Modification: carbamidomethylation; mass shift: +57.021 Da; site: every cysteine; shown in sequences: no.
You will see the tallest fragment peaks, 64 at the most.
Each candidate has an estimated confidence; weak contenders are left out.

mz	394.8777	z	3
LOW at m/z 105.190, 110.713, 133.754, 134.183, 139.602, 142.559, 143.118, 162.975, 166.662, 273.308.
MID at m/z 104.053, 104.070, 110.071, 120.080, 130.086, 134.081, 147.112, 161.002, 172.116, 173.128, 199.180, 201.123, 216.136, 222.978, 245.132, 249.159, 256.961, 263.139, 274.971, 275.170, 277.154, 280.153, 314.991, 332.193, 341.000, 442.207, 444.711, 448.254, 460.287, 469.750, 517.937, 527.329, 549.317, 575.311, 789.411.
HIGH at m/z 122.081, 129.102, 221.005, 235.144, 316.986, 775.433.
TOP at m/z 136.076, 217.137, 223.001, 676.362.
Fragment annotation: 676.362 [y_6]; 217.137 [a_2]; 136.076 [imm. Y]; 129.102 [y_1-H2O]; 775.433 [y_7]; 104.053 [imm. M]; 460.287 [y_4]; 469.750 [y_8^2+]; 575.311 [y_5]; 130.086 [y_1-NH3]; 332.193 [y_3]; 147.112 [y_1]; 275.170 [y_2]; 245.132 [b_2]
Top hit: MIYVTDKGQK
ID confidence: 0.99
Monoisotopic mass: 1181.6114 Da
Precursor error: -0.1 ppm
Share of listed intensity explained: 41%
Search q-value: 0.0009
From protein: Probable arginine--tRNA ligase, mitochondrial (RARS2, Q5T160)
Position in protein: 342-351
Order not fixed by the main ion series: M1-I2

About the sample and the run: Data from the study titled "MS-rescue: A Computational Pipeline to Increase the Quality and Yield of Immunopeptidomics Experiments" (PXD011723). The sample originates from Homo sapiens. Take into account that no protease digestion was applied to these peptides. Which instrument? Orbitrap Fusion Lumos.